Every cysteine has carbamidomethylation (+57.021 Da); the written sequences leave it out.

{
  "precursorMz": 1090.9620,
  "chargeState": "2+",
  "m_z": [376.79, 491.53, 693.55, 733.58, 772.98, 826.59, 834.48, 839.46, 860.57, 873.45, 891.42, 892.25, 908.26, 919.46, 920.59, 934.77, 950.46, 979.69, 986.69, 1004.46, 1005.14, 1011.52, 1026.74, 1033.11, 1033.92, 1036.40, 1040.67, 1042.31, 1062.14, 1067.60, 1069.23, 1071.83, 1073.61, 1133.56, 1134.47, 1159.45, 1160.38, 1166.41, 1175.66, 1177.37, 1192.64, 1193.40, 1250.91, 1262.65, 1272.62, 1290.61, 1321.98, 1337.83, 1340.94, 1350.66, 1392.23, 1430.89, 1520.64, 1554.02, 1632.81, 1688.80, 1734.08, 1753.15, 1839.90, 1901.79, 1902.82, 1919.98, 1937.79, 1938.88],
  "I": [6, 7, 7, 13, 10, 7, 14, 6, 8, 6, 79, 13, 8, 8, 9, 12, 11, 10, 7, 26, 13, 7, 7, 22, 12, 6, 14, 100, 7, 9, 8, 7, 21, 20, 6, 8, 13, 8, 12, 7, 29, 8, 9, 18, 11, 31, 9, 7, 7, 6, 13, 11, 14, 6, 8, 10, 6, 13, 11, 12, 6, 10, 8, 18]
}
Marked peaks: 733.58 -> y7+, 834.48 -> y8+ +T, 891.42 -> y9+ +G, 1004.46 -> y10+ +L, 1133.56 -> y11+ +E, 1262.65 -> y12+ +E, 1520.64 -> y14+ +EE, 919.46 -> b7+, 1177.37 -> b9+ +EE, 1290.61 -> b10+ +L, 873.45 -> y9-H2O+, 986.69 -> y10-H2O+, 920.59 -> y17-H3PO4++, 772.98 -> b6-NH3+, 950.46 -> b8-H3PO4+, 1159.45 -> b9-H2O+, 1160.38 -> b9-NH3+, 1192.64 -> b10-H3PO4+, 1350.66 -> b12-H3PO4+, 1839.90 -> y17-H3PO4+ or b17-H3PO4+, 1042.31 -> prec-H3PO4++, 892.25 -> y9+ isotope, 1134.47 -> y11+ isotope
Interpretation: NES(+79.97)YSEEEELGTTTTSVPK (prob. 65%); else NESYS(+79.97)EEEELGTTTTSVPK (prob. 35%)
From protein: Filament-like plant protein 6 (FPP6, Q9C698); Residues: 965-983; Observed mass: 2179.909 Da

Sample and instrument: The sample under study is from Arabidopsis thaliana. Conditions of this sample: strain: Columbia-0; genotype: wild type; time: 10 d growth, 5 min treatment; medium: modified Murashige and Skoog liquid medium with 1% sucrose; extract: soluble fraction, phosphopeptides enriched by TiO2; fraction: SCX fraction 4. Which instrument? LTQ Orbitrap. Fragment tolerance: 0.5 m/z.